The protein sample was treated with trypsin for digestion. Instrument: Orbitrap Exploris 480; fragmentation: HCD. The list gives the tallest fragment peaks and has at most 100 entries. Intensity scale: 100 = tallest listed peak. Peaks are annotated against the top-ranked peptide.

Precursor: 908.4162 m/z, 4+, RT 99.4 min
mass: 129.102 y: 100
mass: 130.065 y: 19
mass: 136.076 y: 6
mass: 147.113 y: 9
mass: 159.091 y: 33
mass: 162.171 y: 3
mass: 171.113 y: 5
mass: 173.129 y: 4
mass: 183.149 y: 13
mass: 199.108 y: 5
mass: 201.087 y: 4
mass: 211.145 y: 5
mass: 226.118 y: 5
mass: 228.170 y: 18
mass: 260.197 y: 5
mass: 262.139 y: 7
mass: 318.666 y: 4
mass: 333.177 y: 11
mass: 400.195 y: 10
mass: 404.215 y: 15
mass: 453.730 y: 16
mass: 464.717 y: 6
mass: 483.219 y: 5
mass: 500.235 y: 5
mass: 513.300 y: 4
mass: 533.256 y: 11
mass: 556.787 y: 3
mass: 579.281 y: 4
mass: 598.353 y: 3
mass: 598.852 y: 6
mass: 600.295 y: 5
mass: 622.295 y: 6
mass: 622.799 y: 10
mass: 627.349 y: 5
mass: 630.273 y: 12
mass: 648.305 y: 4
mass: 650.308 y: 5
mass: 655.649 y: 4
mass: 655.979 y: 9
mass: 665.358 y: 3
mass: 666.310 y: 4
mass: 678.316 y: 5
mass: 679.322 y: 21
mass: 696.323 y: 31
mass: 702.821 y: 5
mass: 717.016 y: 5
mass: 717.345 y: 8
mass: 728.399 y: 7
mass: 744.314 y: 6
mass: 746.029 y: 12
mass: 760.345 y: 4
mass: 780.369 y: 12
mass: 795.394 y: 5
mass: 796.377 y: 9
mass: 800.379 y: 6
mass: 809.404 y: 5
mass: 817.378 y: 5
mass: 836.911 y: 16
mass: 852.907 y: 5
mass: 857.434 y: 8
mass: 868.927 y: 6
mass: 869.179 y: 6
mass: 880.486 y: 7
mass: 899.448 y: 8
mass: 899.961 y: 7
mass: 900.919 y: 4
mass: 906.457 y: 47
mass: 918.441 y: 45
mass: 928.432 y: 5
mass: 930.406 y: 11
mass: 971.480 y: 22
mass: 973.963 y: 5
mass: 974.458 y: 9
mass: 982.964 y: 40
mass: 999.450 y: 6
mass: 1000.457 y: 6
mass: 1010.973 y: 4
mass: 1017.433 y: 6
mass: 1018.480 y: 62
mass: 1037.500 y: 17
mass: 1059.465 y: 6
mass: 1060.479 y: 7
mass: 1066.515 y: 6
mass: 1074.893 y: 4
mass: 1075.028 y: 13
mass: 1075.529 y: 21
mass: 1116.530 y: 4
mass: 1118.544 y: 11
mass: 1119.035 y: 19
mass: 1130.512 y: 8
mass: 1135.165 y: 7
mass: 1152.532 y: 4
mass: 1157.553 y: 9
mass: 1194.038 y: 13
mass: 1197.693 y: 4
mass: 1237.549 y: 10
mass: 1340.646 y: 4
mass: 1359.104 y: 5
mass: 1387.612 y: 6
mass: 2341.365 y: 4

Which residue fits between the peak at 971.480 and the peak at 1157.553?
The interval measures 186.073 and matches tryptophan (W), residue mass 186.079.

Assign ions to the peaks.
129.102: y1-H2O, 136.076: Imm-Y, 147.113: y1, 159.091: Imm-W, 171.113: PT-CO internal, 199.108: PT internal, 201.087: AE internal, 211.145: b2-NH3, 228.170: b2, 262.139: y2, 333.177: y3, 404.215: y4, 453.730: y8 2+, 513.300: b5, 533.256: y5, 579.281: b11 2+, 622.799: b12 2+, 627.349: b6, 630.273: PTSNTE internal, 655.649: y16 3+, 678.316: y6-H2O, 679.322: y17 3+, 696.323: y6, 717.016: y18 3+, 717.345: y18 3+ isotope, 728.399: b7, 746.029: y19 3+, 780.369: y13 2+, 809.404: y7, 836.911: y14 2+, 857.434: b8, 906.457: y8, 918.441: y15 2+, 971.480: b10, 973.963: y16-H2O 2+, 974.458: y16-NH3 2+, 982.964: y16 2+, 1018.480: y17 2+, 1037.500: y9, 1066.515: y18-NH3 2+, 1075.028: y18 2+, 1075.529: y18 2+ isotope, 1118.544: y19 2+, 1135.165: y30 3+, 1152.532: y10, 1157.553: b11, 1194.038: y20 2+, 1237.549: y21 2+, 1359.104: y23 2+, 1387.612: y24 2+

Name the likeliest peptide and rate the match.
KVPTSNTEGGWSC(+47.98)SLAEYIRHNDMPIYEAADK
P(correct): 0.90
Also possible: none

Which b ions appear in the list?
b2, b5, b6, b7, b8, b10, b11 and b12.

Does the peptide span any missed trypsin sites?
The sequence shows 2: after K1 and R20.

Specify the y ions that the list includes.
y1, y2, y3, y4, y5, y6, y7, y8, y9, y10, y13, y14, y15, y16, y17, y18, y19, y20, y21, y23, y24 and y30.